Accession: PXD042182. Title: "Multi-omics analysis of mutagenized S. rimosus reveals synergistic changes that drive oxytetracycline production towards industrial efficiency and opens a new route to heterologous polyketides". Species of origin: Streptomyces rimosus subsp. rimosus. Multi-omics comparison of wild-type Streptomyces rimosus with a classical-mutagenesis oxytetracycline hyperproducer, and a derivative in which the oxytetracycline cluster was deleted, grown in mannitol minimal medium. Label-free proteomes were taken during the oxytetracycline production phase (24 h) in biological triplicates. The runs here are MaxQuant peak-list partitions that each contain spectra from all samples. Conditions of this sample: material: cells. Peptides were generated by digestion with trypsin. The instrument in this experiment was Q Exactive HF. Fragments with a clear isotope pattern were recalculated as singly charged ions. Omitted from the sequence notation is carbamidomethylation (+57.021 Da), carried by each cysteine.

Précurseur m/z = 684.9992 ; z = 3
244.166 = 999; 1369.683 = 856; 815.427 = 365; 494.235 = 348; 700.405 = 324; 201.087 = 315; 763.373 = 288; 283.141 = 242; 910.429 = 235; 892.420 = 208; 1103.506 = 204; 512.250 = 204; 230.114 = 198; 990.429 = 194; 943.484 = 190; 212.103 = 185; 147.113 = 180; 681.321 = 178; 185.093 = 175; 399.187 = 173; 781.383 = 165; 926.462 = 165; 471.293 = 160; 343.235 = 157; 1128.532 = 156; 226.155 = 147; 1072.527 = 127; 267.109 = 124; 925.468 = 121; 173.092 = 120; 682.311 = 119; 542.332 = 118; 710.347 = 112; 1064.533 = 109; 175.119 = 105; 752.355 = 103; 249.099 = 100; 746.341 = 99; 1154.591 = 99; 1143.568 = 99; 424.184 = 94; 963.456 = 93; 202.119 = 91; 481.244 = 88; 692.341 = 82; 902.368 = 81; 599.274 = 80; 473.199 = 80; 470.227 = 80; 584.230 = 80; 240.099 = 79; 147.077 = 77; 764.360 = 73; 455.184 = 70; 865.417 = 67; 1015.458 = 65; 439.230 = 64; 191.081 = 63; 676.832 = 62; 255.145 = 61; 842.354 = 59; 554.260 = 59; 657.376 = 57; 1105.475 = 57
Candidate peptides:
1. QTPGGAPTAEAEQDGTAGAVPK	high
PTMs: none | Elemental formula: C85H137N25O34 | Calculated mass: 2051.9760 Da | Bonds covered: 14 of 21 | From protein: RNA polymerase-binding transcription factor DksA (dksA, A0ABY3Z8R8) | Stretches of unproven order: Q1-T2, P3-A6, P7-T8, G15-T16, G18-A19
Labelled peaks: 147.113 is y1 | 173.092 is int(TA) | 201.087 is int(AE) | 202.119 is a2 | 212.103 is b2-H2O | 226.155 is y2-H2O | 230.114 is b2 | 244.166 is y2 | 283.141 is int(PGGA) | 343.235 is y3 | 399.187 is int(PTAE) | 424.184 is b5-NH3 | 470.227 is int(PTAEA) | 471.293 is y5 | 481.244 is int(PGGAPT) | 494.235 is b6-H2O | 512.250 is b6 | 542.332 is y6 | 692.341 is b8-H2O | 700.405 is y8 | 710.347 is b8 | 763.373 is b9-H2O | 764.360 is b9-NH3 | 781.383 is b9 | 815.427 is y9 | 892.420 is b10-H2O | 910.429 is b10 | 925.468 is y10-H2O | 926.462 is y10-NH3 | 943.484 is y10 | 963.456 is b11-H2O | 1072.527 is y11 | 1143.568 is y12